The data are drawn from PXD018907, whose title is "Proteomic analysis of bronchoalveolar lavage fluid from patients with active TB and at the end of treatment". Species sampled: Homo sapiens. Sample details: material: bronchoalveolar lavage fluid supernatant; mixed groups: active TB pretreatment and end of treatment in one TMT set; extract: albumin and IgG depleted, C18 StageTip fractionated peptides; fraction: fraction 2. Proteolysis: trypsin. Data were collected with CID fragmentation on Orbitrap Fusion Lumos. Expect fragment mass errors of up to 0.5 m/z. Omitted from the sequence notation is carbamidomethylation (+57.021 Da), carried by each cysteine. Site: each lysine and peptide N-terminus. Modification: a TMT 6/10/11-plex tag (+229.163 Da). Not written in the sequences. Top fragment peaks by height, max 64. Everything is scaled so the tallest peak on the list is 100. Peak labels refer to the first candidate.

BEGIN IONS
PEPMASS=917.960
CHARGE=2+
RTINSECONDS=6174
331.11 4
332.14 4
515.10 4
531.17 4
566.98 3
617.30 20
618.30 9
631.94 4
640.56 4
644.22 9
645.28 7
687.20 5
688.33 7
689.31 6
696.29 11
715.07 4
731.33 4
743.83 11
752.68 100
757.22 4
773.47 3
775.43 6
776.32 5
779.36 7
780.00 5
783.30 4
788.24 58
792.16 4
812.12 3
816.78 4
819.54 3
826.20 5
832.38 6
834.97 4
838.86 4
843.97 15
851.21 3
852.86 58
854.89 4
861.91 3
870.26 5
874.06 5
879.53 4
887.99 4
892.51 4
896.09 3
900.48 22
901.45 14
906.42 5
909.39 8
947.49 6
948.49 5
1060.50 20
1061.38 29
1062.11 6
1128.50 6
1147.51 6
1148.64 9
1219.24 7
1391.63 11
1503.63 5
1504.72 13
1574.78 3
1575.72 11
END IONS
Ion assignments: 332.14: y3+ +AEL; 688.33: y6+ +DQI; 775.43: y7+ +S; 644.22: b4+; 731.33: b5+ +S; 832.38: b6+ +T; 947.49: b7+ +D; 1060.50: b8+ +L; 1147.51: b9+ +S; 1503.63: b12+ +DQI; 1574.78: b13+ +A; 757.22: y7-H2O+; 948.49: b7+ isotope
Rank 1: LEGDSTDLSDQIAEL (confidence 90%)
Monoisotopic mass: 1833.9047 Da; Share of listed intensity explained: 13%; Cleavages seen: 8 of 14; Protein match: Myosin-9 (MYH9, P35579); Organism: Homo sapiens; Precursor neutral mass: 1833.905 Da; Cleavage: one end was not made by the enzyme; Order not fixed by the main ion series: L1-D4, D10-I12, E14-L15